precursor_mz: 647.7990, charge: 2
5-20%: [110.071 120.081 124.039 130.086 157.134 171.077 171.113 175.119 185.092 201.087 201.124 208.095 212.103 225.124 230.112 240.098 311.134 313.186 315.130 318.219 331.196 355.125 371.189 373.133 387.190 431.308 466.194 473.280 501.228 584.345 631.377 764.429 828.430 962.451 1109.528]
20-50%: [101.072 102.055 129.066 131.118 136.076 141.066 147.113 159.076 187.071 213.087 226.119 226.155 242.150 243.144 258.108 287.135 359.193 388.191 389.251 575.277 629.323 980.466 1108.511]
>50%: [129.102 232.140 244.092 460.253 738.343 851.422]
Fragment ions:
mz,ion
175.12,y1
232.14,y2
460.25,y4
575.28,y5
738.34,y6
851.42,y7
980.47,y8
187.07,b2
244.09,b3
315.13,b4
962.45,y8-18
159.08,a2
287.14,a4
240.10,int EGA-18
258.11,int EGA
371.19,int GAEL
102.06,imm. E
136.08,imm. Y
Sequences that fit:
- GEGAELYDLDGR 99%
Formula: C54H83N15O22; Calculated monoisotopic mass: 1293.5837 Da; Backbone bonds with an ion: 9 of 11; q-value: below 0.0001; Protein match: Probable 4-aminobutyrate aminotransferase (gabT, P94427); Residues: 36-47; Species: Bacillus subtilis; Stretches of unproven order: G1-E2, L9-D10

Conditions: Organism: Bacillus subtilis subsp. subtilis str. 168. Sample details: strain: 168. Proteins were subjected to digestion with trypsin. Which instrument? Q Exactive.